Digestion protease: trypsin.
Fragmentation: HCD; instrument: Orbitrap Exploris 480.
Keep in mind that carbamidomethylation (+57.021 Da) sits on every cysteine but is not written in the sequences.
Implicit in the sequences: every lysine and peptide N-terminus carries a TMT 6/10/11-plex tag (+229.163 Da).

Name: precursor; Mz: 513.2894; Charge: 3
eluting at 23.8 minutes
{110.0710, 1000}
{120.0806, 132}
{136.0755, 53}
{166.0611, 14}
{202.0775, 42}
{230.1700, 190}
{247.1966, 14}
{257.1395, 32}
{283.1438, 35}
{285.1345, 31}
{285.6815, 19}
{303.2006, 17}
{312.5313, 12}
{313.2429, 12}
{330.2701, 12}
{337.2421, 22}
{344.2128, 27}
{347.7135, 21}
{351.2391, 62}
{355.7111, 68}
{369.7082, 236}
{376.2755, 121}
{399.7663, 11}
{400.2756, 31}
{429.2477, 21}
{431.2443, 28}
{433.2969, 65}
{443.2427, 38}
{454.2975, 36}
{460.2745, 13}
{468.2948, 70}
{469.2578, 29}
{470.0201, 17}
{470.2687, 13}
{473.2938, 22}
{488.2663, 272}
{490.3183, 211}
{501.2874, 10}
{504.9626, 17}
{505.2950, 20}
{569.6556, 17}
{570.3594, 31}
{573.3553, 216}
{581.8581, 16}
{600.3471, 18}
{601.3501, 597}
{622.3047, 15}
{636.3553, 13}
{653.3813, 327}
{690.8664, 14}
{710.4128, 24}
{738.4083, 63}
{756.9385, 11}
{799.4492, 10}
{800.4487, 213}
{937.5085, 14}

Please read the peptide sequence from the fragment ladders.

Precursor neutral mass is 1536.846 Da (m/z 513.2894, charge state 3+).

y series read C-terminus first; origin at water plus a proton (19.018):
y1 376.2755: +357.2577 = K(+229.16)
y2 490.3183: +114.0428 = N
y3 653.3813: +163.0630 = Y
y4 800.4487: +147.0674 = F
y5 937.5085: +137.0598 = H
Beyond the last y ion, up to the whole peptide (MH+): 600.35 = residues not identified by this step

Starting from a proton (1.007), the b series reads from the N-terminus:
b1 344.2128: +343.2055 = N with the terminal +229.16
b2 431.2443: +87.0315 = S
b3 488.2663: +57.0220 = G
b4 601.3501: +113.0838 = L/I
b5 738.4083: +137.0582 = H

So the match is NSGIHFYNK, and its mass works out to 1536.845 Da. The ladders do not distinguish L from I.

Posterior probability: 99%
Identified fragments: 110.0710 [immonium H] | 120.0806 [immonium F] | 136.0755 [immonium Y] | 230.1700 [tag ion] | 257.1395 [int. HF-CO] | 285.1345 [int. HF] | 344.2128 [b1] | 369.7082 [b5^2+] | 376.2755 [y1] | 431.2443 [b2] | 443.2427 [b6^2+] | 460.2745 [a3] | 469.2578 [y5^2+] | 473.2938 [y2-NH3] | 488.2663 [b3] | 490.3183 [y2] | 573.3553 [a4] | 601.3501 [b4] | 636.3553 [y3-NH3] | 653.3813 [y3] | 710.4128 [a5] | 738.4083 [b5] | 800.4487 [y4] | 937.5085 [y5]